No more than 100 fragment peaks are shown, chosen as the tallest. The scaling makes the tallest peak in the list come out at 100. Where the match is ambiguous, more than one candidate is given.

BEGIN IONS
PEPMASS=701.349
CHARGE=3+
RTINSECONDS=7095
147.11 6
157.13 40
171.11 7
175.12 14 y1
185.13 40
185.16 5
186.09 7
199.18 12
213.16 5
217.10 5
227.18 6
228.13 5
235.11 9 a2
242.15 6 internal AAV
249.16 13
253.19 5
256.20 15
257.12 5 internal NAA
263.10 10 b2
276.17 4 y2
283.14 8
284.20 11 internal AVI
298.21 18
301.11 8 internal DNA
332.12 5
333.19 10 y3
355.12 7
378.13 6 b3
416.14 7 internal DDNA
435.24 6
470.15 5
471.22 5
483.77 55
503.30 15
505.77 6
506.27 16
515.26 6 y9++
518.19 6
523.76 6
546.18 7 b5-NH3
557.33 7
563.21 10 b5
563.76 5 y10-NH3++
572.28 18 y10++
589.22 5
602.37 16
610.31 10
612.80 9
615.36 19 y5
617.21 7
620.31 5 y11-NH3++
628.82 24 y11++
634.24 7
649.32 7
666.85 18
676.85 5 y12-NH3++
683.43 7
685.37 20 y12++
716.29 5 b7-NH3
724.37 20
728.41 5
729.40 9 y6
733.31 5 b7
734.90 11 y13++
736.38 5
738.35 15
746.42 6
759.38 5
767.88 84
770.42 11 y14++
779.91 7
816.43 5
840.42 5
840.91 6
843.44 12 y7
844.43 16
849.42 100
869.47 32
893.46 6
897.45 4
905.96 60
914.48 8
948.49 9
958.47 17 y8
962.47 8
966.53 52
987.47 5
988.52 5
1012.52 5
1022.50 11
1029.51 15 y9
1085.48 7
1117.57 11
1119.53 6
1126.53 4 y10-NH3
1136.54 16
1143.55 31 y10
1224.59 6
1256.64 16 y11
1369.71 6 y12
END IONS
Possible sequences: {"FDDNAAVIINADNNPK[Carbamidomethyl]GTR": 0.75, "another sequence or form": 0.25}

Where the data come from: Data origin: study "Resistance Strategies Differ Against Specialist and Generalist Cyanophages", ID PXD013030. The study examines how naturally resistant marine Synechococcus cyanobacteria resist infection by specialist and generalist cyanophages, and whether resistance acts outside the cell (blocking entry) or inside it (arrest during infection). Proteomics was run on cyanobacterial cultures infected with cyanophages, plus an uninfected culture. Recorded for this sample: organism: Synechococcus; treatment: cyanophage infection. The protease used was trypsin. Note that the data were acquired on Q Exactive with HCD fragmentation.